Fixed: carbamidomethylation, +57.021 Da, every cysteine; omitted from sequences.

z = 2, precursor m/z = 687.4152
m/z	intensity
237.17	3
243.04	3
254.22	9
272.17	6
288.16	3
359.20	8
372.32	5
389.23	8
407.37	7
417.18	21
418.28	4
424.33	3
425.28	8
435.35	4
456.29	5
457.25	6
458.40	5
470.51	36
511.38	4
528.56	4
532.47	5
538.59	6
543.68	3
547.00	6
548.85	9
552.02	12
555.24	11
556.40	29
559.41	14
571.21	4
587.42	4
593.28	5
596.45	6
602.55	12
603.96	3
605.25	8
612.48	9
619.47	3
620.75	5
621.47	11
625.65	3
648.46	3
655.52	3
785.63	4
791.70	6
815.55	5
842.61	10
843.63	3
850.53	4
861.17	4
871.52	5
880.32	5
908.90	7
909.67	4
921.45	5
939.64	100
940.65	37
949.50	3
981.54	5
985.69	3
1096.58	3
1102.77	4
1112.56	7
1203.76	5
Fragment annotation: y2 +IR = 288.16, y3 +A = 359.20, y5 +TV = 559.41, y7 +LL = 785.63, y8 +G = 842.61, y9 +P = 939.64, y9++ = 470.51, y10 +Y = 1102.77, y10++ = 552.02, y11 +T = 1203.76, y11++ = 602.55, b3 +AVT = 272.17, b4 +Y = 435.35, b5 +P = 532.47, b8 +GLL = 815.55, y6-NH3 = 655.52, b3-H2O = 254.22, b4-H2O = 417.18, b6-H2O = 571.21, a4 = 407.37, b4-H2O iso1 = 418.28, y8 iso1 = 843.63, y9 iso1 = 940.65
Match: AVTYPGLLTVAIR, 99%
Mods: none | Elemental formula: C64H108N16O17 | Monoisotopic mass: 1372.8078 Da | Precursor error: +5.8 ppm | Matched intensity: 57% | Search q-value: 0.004 | Order not fixed by the main ion series: A1-V2, T9-V10, I12-R13

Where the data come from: Sample conditions: organism: Lotmaria passim; material: extracellular polymeric substances with extracellular vesicles from promastigotes; time: late-log phase; extract: 100,000 x g ultracentrifugation pellet, in-gel trypsin digest. Protease for the digest: trypsin. Note that the data were acquired on LTQ Orbitrap Velos with CID fragmentation. Fragment tolerance: 0.5 m/z.